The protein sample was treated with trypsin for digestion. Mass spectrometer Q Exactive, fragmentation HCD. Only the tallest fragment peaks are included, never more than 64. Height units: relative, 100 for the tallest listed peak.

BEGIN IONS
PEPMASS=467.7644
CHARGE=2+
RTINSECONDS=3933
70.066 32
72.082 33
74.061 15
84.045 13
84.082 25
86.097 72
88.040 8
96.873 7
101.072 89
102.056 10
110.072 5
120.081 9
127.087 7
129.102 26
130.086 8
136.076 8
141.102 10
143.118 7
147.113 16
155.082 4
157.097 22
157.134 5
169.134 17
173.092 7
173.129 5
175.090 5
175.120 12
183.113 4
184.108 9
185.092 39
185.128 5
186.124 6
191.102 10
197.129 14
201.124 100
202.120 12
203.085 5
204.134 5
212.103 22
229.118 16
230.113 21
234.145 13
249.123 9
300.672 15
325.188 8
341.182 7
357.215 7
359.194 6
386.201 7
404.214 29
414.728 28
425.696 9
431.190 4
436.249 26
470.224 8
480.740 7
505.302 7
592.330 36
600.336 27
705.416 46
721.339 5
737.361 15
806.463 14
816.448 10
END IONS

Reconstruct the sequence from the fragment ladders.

In neutral form, the 2+ precursor at m/z 467.7644 has a mass of 933.514 Da.

Beginning at water plus a proton (19.018), read the y ions from the C-terminus:
y1 147.113: +128.095 = K
y2 234.145: +87.032 = S
y(n) 505.302: +271.157 = a gap (residues unknown)
y(n) 592.330: +87.028 = S
y(n) 705.416: +113.086 = L/I
y(n) 806.463: +101.047 = T
End of the y ladder to MH+: 128.06 = A with the terminal +57.02

Partial sequence: [+57.0215]-ATLS{271.157}SK. L is written for L/I.

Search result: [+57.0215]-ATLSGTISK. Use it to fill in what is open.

GTI weighs 271.153, for the gap of 271.157.
The whole peptide comes to 933.513 Da, against 933.514 measured.

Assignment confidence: 85%
Marked peaks:
imm. T: 74.061
imm. K-NH3: 84.082
imm. L/I: 86.097
a(1): 101.072
y(1)-H2O: 129.102
y(1)-NH3: 130.086
y(1): 147.113
a(2): 202.120
b(2)-H2O: 212.103
b(2): 230.113
y(2): 234.145
b(3)-H2O: 325.188
internal TLSG: 359.194
y(5): 505.302
y(6): 592.330
y(7): 705.416
y(8): 806.463